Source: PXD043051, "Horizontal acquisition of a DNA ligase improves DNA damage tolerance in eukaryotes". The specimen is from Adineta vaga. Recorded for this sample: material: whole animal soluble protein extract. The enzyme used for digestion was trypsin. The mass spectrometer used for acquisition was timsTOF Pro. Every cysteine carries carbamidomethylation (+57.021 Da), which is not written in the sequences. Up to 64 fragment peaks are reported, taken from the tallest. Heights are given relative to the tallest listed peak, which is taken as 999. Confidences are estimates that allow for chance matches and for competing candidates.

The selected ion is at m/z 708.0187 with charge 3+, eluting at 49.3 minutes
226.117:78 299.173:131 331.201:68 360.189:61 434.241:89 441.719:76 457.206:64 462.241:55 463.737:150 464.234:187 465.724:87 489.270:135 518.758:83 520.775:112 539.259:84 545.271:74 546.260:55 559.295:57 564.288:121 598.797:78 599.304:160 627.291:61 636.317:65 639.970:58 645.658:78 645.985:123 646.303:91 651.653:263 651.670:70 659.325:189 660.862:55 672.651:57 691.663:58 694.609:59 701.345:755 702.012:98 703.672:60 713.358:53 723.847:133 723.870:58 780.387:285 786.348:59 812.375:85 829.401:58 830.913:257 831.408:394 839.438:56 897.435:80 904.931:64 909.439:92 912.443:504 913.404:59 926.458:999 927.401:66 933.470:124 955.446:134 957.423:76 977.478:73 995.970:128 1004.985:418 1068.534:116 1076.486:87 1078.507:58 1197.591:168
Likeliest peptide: IGQYTIEQIQPQPDGTPSK and a sodium ion in place of a proton (+21.982 Da), position not fixed by the fragments [90%]
Observed mass: 2121.034 Da
Ion assignments: {"internal-QP": 226.117, "b3": 299.173, "y3": 331.201, "a4": 434.241, "b4": 462.241, "y9(2+)": 463.737, "y5": 489.270, "y10-H2O(2+)": 518.758, "b5-H2O": 545.271, "b5-NH3": 546.260, "y7": 701.345, "parent-H2O(3+)": 702.012, "y13(2+)": 723.847, "y14(2+)": 780.387, "y8-NH3": 812.375, "y8": 829.401, "y15(2+)": 830.913, "y15(2+) isotope": 831.408, "y9-NH3": 909.439, "y16(2+)": 912.443, "y9": 926.458, "b8": 955.446, "y18-H2O(2+)": 995.970, "y18(2+)": 1004.985, "b9": 1068.534}